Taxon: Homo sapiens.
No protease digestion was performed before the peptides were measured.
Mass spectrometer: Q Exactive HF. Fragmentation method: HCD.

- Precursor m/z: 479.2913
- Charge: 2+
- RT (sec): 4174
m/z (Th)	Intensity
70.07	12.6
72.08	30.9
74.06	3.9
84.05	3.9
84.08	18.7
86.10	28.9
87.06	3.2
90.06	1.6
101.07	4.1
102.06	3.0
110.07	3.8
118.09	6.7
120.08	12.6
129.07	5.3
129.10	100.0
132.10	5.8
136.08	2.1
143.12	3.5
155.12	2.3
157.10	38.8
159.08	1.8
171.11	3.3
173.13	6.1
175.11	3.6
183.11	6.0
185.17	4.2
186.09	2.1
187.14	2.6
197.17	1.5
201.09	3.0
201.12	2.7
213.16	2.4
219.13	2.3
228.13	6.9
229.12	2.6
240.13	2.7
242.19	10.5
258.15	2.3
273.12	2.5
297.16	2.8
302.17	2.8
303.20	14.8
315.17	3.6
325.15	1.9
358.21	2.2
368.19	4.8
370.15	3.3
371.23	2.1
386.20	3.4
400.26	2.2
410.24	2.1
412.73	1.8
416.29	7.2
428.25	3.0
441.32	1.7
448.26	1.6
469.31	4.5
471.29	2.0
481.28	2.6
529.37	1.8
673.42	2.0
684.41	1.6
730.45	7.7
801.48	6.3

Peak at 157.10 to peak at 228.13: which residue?
The distance between the peaks is 71.03, which fits the residue mass of alanine (A), 71.04.

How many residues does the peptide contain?
11 amino acid residues.

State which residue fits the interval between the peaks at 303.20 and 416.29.
The gap amounts to 113.09; the matching residue is leucine or isoleucine (L/I) at residue mass 113.08.

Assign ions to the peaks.
imm(V) (72.08), imm(K-NH3) (84.08), imm(L/I) (86.10), int. AG-CO (101.07), y1+ (118.09), int. AG (129.07), a2+ (129.10), int. VA-CO (143.12), b2+ (157.10), int. VA (171.11), int. SI-CO (173.13), y2+ (175.11), int. SI-H2O (183.11), int. AGG (186.09), int. SI (201.12), b3+ (228.13), int. GSI-H2O (240.13), int. LK (242.19), int. GSI (258.15), int. AGGS (273.12), y3+ (303.20), int. GGSI (315.17), int. GSIL (371.23), y4+ (416.29), y5+ (529.37), y7+ (673.42), y8+ (730.45), y9+ (801.48)

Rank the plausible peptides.
GVAGGSILKGV (99%)

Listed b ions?
b2 and b3.

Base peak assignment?
Assignment for m/z 129.10: a2+, i.e. the first 2 residues (GV), charge 1+, minus CO.

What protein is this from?
Eukaryotic translation initiation factor 2 subunit 3B (EIF2S3B, Q2VIR3), residues 277 to 287; the same sequence is also encoded elsewhere (other genes: 1).